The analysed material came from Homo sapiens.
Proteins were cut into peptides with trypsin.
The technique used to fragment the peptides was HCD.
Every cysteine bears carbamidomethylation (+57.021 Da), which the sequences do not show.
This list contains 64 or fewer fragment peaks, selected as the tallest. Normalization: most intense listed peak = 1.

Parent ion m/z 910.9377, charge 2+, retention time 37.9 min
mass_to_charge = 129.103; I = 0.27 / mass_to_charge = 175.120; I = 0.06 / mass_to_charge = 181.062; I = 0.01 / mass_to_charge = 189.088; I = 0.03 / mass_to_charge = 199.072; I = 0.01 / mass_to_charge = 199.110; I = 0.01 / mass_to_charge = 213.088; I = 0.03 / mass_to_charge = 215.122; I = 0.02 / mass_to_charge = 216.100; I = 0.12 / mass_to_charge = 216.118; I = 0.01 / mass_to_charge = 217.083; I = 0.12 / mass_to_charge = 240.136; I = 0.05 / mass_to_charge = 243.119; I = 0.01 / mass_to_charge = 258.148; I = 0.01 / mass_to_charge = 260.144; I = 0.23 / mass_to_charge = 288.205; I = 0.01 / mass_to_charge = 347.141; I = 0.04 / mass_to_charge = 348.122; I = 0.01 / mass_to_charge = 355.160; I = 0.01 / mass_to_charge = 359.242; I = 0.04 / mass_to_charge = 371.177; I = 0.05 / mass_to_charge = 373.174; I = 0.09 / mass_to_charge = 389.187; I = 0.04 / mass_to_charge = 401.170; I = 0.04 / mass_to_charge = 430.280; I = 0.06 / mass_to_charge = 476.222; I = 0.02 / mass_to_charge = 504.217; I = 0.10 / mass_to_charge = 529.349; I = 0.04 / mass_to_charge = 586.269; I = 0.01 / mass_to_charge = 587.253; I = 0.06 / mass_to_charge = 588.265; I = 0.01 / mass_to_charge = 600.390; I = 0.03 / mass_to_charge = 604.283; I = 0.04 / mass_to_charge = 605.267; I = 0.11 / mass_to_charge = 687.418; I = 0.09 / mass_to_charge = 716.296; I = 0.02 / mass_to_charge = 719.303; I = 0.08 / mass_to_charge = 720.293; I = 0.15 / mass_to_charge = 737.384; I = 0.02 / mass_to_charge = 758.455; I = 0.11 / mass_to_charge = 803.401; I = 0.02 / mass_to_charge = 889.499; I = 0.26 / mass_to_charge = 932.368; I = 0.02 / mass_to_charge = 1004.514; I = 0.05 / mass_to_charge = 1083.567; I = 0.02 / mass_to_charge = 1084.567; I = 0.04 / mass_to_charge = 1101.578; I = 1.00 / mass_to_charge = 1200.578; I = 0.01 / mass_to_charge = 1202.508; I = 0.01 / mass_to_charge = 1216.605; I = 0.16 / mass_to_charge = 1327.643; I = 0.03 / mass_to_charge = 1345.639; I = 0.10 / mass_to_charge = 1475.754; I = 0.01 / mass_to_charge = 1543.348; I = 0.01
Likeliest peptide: SQ[Deamidated]MKEDPDMASAVAAIR 95%
Mods: deamidation on Q2 | Elemental formula: C74H125N21O28S2 | Monoisotopic mass: 1819.8444 Da | Error: +9.0 ppm | Intensity explained: 78% | Bonds covered: 14 of 16 | Protein match: Translation initiation factor eIF2B subunit alpha (EIF2B1, Q14232) | Protein positions: 12-28 | Protein's organism: Homo sapiens | Neutral mass: 1819.861 Da | Residues the ladder does not order: S1-Q2, P7-D8
Fragment matches:
m/z 175.120: y1
m/z 189.088: a2
m/z 199.072: b2-H2O
m/z 213.088: internal DP
m/z 217.083: b2
m/z 240.136: internal KE-H2O
m/z 258.148: internal KE
m/z 260.144: internal MK
m/z 288.205: y2
m/z 348.122: b3
m/z 359.242: y3
m/z 373.174: internal KED
m/z 389.187: internal Q[Deamidated]MK
m/z 430.280: y4
m/z 476.222: b4
m/z 504.217: internal MKED
m/z 529.349: y5
m/z 587.253: b5-H2O
m/z 600.390: y6
m/z 605.267: b5
m/z 687.418: y7
m/z 720.293: b6
m/z 737.384: y14^2
m/z 758.455: y8
m/z 889.499: y9
m/z 932.368: b8
m/z 1083.567: y11-H2O
m/z 1101.578: y11
m/z 1216.605: y12
m/z 1327.643: y13-H2O
m/z 1345.639: y13